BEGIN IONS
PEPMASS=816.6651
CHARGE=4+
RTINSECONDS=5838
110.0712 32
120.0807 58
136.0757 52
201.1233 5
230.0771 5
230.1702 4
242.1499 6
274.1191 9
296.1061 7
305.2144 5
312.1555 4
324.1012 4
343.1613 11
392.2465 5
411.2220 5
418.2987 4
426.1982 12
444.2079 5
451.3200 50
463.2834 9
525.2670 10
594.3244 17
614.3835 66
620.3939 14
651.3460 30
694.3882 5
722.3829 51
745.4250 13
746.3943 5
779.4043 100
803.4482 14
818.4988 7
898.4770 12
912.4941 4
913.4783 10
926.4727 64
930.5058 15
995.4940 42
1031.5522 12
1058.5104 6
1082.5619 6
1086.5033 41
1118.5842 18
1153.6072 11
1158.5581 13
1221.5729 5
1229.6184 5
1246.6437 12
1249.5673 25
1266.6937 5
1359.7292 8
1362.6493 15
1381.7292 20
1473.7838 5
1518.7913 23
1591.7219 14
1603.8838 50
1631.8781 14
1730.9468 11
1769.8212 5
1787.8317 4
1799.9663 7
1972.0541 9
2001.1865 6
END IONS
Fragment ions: y1 +K[+304.2071] (451.3200), y2 +Y (614.3835), y3 +M (745.4250), y5 +QG (930.5058), y6 +T (1031.5522), y7 +S (1118.5842), y8 +Q (1246.6437), y9 +I (1359.7292), b1 +[+304.2071]-S (392.2465), b2 +A (463.2834), b3 +M (594.3244), b4 +G (651.3460), b5 +A (722.3829), b6 +G (779.4043), b7 +F (926.4727), b8 +C[+57.0215] (1086.5033), b9 +Y (1249.5673), b10 +I (1362.6493), b12 +ND (1591.7219), y5-NH3 (913.4783), y8-NH3 (1229.6184), b14-H2O (1787.8317), a5 (694.3882), a7 (898.4770), a8 (1058.5104), a9 (1221.5729), internal TV (201.1233), internal ND (230.0771), internal IQ (242.1499), internal C[+57.0215]Y-CO (296.1061), internal C[+57.0215]Y (324.1012), internal IND (343.1613), internal NDLT (444.2079), imm F (120.0807), imm Y (136.0757), intact tag (305.2144)
Match: [+304.2071]-SAMGAGFC[+57.0215]YINDLTVIQSTQGMYK[+304.2071] - near certain
Modifications: a TMTpro tag on the N-terminus, carbamidomethylation on C8 and a TMTpro tag on K24
Precursor mass error: -0.3 ppm
Matched intensity: 69%
Backbone bonds with an ion: 19 of 23
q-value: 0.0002
Protein match: RCG40012, isoform CRA_a (Pgm2l1, A6I6M0)
Protein's organism: Rattus norvegicus
Order not shown by the fragments: N11-D12, L13-V15, Q20-G21

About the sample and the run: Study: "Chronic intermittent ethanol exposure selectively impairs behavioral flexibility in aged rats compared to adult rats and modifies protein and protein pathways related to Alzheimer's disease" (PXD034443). Sample: Rattus norvegicus. Sample conditions: material: hippocampus; time: young adult (8 weeks old at start); tmt mix: ethanol gavage and water gavage rats; fraction: 12. The peptides come from proteins digested with trypsin. The data come from Q Exactive HF.